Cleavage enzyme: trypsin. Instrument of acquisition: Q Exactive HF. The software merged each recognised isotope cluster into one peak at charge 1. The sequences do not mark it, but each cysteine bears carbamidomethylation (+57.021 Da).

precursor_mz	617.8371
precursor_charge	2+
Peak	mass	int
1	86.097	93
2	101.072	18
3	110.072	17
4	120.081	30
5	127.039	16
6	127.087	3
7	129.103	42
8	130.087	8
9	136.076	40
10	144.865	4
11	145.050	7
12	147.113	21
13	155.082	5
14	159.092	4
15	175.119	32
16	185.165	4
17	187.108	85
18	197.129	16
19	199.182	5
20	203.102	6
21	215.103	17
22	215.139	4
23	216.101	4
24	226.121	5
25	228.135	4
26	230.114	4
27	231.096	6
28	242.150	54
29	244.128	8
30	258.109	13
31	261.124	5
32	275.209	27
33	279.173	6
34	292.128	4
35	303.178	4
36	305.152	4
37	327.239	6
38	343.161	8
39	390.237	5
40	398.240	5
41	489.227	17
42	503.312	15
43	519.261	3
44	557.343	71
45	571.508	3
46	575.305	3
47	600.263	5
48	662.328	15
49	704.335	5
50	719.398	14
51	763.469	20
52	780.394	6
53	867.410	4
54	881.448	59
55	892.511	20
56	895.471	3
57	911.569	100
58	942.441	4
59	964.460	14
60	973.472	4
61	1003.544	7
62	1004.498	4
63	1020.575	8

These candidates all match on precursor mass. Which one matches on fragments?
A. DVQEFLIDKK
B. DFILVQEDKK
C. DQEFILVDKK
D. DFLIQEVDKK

Best fit: A
Matched b and y ions per candidate: 9 for A, 3 for B, 3 for C and 3 for D.

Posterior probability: 99%
Fragment annotation: y(1) 147.113, y(2) 275.209, y(3) 390.237, y(4) 503.312, y(6) 763.469, y(7) 892.511, y(8) 1020.575, b(2) 215.103, b(3) 343.161, y(1)-H2O 129.103, y(1)-NH3 130.087, y(8)-NH3 1003.544, a(2) 187.108, imm L/I 86.097, imm Q 101.072, imm F 120.081